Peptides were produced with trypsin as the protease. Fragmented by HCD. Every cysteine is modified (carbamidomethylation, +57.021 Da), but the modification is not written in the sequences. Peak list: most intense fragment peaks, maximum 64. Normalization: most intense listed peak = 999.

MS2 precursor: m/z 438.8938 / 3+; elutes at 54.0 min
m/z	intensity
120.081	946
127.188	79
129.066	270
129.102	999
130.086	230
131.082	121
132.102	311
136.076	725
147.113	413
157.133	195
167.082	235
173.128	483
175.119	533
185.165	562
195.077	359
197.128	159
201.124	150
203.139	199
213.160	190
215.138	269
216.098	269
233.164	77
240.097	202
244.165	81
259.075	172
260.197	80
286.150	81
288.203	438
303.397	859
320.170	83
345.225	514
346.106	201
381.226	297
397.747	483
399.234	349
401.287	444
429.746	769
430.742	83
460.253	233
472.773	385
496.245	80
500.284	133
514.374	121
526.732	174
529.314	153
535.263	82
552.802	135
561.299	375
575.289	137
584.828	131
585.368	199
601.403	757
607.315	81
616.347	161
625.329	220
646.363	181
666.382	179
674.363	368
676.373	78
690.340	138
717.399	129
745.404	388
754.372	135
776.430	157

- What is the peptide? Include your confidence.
  1. ERLPEETDGLR, 0.99

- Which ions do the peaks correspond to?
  {"175.119": "y1", "345.225": "y3", "288.203": "y2", "561.299": "y5", "399.234": "b3", "381.226": "b3-H2O", "460.253": "y4", "625.329": "b5", "690.340": "y6", "754.372": "b6", "286.150": "b2", "607.315": "b5-H2O"}

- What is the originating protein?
  3-hydroxyanthranilate 3,4-dioxygenase (AWC38_SpisGene8949, A0A2B4SB97), residues 129 to 139.

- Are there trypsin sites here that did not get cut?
  Missed cleavages: 1; C-terminal to R2.